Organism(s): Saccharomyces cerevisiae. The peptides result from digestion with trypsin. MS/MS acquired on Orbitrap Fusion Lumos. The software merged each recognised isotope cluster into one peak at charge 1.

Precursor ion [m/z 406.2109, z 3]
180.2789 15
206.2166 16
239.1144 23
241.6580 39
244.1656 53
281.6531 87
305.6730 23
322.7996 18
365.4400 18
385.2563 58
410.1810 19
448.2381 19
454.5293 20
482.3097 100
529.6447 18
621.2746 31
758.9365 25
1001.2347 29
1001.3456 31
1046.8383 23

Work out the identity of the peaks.
385.2563 is y3 +PIR; 482.3097 is y4 +P; 241.6580 is y4 2+; 239.1144 is b2 +TH; 410.1810 is b4 +NG; 621.2746 is b6 +PN

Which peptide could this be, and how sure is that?
THNGPNNPPIR 0.99

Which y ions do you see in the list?
y3 and y4.